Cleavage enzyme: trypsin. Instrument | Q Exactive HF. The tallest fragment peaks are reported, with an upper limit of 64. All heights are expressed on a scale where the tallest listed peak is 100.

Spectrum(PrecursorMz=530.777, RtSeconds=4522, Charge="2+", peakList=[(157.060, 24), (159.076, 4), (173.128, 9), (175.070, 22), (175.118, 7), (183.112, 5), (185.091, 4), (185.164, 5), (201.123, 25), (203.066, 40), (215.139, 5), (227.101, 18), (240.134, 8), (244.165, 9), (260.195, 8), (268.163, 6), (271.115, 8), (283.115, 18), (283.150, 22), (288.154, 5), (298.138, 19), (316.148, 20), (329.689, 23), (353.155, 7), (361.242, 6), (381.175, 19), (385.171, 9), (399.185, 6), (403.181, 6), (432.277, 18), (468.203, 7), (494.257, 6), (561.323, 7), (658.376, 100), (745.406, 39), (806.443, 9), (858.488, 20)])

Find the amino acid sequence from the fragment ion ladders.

For the precursor at m/z 530.777 in charge state 2+, the neutral mass is 1059.539 Da.

Reading the y ions from the C-terminus, with water plus a proton (19.018) as the start:
y2 260.195: +241.177 = perhaps K + L/I (order unknown)
y3 361.242: +101.047 = T
y4 432.277: +71.035 = A
y5 561.323: +129.046 = E
y6 658.376: +97.053 = P
y7 745.406: +87.030 = S
y8 858.488: +113.082 = L/I
Gap from the last y ion to MH+: 202.06 = perhaps A + M, or D + S (order unknown)

We read the b series from the N-terminus, starting from a proton (1.007):
b2 203.066: +202.059 = perhaps A + M, or D + S (order unknown)
b3 316.148: +113.082 = L/I
b4 403.181: +87.033 = S

Reading, N- to C-terminus: [202.059 Da]LSPEAT[241.177 Da] (unresolved stretches are given as masses). Mass does not tell L from I, so L stands for either.

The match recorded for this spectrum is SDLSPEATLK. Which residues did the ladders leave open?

202.059: SD, 202.059 by calculation
241.177: LK, 241.179 by calculation
Calculated mass 1059.545 Da; observed 1059.539 Da.

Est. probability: 0.99
Assignments:
173.128	int. LS-CO
175.070	a2
183.112	int. LS-H2O
185.091	int. SP
201.123	int. LS
203.066	b2
215.139	int. TL
227.101	int. PE
260.195	y2
288.154	a3
298.138	b3-H2O
316.148	b3
329.689	y6++
361.242	y3
385.171	b4-H2O
399.185	int. PEAT
403.181	b4
432.277	y4
561.323	y5
658.376	y6
745.406	y7
858.488	y8